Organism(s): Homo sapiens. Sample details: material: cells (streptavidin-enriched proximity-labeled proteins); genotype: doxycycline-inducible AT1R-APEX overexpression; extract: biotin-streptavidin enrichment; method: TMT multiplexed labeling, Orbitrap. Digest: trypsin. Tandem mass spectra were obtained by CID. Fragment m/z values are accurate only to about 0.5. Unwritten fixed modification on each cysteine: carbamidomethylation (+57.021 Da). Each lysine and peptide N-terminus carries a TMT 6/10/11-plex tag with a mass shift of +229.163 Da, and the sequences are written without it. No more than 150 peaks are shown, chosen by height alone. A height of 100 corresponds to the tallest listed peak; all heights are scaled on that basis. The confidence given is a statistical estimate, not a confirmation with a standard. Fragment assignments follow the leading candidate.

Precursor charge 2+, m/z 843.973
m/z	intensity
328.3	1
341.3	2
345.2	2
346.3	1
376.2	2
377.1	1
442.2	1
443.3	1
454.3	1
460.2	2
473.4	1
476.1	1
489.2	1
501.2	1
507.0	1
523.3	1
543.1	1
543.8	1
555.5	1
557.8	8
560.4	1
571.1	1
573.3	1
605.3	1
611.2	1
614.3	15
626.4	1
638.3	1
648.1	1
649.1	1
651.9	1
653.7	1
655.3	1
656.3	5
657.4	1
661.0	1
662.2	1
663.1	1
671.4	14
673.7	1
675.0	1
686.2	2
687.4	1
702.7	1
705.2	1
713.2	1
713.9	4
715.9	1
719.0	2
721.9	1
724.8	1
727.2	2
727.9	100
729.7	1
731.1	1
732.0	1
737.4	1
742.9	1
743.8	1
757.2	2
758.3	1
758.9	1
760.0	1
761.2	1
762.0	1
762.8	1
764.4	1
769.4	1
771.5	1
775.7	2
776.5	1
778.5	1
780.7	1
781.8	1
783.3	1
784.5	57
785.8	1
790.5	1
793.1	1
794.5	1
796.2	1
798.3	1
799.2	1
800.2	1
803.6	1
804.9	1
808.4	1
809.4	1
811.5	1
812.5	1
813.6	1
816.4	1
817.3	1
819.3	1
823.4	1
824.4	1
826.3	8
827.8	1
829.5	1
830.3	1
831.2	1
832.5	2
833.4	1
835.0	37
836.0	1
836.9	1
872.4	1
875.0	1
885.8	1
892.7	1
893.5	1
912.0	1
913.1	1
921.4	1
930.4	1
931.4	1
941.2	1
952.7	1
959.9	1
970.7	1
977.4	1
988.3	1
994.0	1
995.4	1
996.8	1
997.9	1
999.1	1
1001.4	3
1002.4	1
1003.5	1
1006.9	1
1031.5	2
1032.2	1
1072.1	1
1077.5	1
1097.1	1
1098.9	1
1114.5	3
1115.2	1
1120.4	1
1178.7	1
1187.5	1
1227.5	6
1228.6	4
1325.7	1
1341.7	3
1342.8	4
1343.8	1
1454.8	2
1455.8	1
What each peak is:
m/z 1342.8: y12
m/z 656.3: b4
m/z 1001.4: b7 +TDE
m/z 1114.5: b8 +L
m/z 1341.7: b10 +LN
m/z 1454.8: b11 +I
m/z 614.3: y11-H2O 2+ or b9 2+
m/z 835.0: parent-H2O 2+
m/z 657.4: b4 isotope
m/z 1002.4: b7 isotope
m/z 1343.8: y12 isotope
m/z 1455.8: b11 isotope
Match: DPTLTDELLNILT - secure, 99%
Modifications: only the fixed ones | Molecular formula: C72[13C]4H128N15[15N]O26 | Calculated monoisotopic mass: 1685.9290 Da | Bonds covered: 6 of 12 | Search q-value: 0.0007 | Protein: Acetyl-CoA carboxylase 1 (ACACA, Q13085) | Measured neutral mass: 1685.931 Da | Peptide ends: one end was not made by the enzyme